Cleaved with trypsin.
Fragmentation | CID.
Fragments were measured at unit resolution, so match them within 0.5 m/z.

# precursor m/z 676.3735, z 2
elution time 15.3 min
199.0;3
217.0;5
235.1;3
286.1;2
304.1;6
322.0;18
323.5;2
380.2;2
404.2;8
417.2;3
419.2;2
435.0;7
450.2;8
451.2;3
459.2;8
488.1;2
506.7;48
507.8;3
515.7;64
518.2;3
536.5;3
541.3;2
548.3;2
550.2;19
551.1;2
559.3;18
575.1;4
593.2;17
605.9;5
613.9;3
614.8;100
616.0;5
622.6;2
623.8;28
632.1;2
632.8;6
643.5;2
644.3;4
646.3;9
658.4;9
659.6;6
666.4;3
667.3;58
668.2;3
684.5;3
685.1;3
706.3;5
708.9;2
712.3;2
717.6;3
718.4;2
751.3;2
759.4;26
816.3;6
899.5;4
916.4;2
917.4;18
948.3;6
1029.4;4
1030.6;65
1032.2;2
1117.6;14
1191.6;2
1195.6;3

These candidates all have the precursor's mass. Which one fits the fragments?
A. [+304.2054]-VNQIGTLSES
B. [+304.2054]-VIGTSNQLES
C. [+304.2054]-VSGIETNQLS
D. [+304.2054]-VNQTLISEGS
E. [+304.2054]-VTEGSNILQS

A: [+304.2054]-VNQIGTLSES.

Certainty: 99%
Explained peaks:
1030.6	b7
667.3	parent-H2O²⁺
759.4	b4
322.0	y3
917.4	b6
593.2	y6
1117.6	b8
646.3	b3
404.2	b1
435.0	y4
948.3	y9
304.1	y3-H2O
217.0	y2-H2O
706.3	y7
899.5	b6-H2O
575.1	y6-H2O
235.1	y2
417.2	y4-H2O